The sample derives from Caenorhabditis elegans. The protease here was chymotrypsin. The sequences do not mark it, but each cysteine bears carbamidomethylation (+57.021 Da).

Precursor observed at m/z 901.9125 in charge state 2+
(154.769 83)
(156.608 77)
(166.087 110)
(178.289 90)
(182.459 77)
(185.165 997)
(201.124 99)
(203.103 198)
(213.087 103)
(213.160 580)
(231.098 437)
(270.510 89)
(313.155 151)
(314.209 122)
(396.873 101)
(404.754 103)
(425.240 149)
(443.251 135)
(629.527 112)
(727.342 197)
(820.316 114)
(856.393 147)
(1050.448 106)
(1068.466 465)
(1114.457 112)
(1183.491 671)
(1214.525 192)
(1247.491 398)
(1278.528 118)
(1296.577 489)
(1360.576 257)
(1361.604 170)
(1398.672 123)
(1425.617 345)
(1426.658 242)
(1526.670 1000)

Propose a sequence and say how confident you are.
IVTELDEM(+15.99)EREEFF, confident

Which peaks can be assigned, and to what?
* 1526.670 = y12-CH4SO
* 185.165 = a2
* 1183.491 = y9-CH4SO
* 213.160 = b2
* 1296.577 = y10-CH4SO
* 1068.466 = y8-CH4SO
* 1247.491 = y9
* 1425.617 = y11-CH4SO
* 1360.576 = y10
* 727.342 = y5
* 313.155 = y2
* 425.240 = b4-H2O
* 856.393 = y6
* 443.251 = b4
* 314.209 = b3
* 1114.457 = y8-H2O
* 166.087 = y1

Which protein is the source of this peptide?
V-type proton ATPase subunit D (vha-14, P34462), residues 189 to 202.